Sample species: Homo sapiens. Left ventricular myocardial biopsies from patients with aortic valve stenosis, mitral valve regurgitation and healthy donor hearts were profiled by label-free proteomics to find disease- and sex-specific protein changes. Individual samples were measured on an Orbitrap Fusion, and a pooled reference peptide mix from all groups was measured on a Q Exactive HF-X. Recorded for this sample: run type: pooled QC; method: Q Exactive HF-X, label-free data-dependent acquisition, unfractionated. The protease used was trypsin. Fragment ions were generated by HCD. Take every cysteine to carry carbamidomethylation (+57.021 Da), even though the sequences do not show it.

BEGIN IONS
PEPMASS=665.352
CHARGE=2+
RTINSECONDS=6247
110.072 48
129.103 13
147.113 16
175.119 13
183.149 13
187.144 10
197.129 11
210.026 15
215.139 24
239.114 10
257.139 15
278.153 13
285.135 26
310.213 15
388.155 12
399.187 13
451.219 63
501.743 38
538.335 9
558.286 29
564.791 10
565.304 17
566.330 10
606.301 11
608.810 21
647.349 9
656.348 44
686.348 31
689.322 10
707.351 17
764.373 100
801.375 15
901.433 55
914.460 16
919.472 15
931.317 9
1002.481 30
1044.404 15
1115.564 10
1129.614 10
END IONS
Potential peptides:
#1 LTLTHGTAVCTR	firm
Intensity explained: 66%; Bond coverage: 8 of 11; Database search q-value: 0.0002; Protein's organism: Homo sapiens; Termini: one end was not made by the enzyme; Residues the ladder does not order: A8-T11
Peak assignments: {"y1": 175.12, "y5": 606.30, "y6": 707.35, "y7": 764.37, "y8": 901.43, "y8^2": 451.22, "y9": 1002.48, "y9^2": 501.74, "y10": 1115.56, "y10^2": 558.29, "y11^2": 608.81, "b2": 215.14, "b5": 566.33, "b2-H2O": 197.13, "b3-H2O": 310.21, "a2": 187.14, "a5": 538.34, "prec-H2O^2": 656.35, "internal TH": 239.11, "immonium H": 110.07}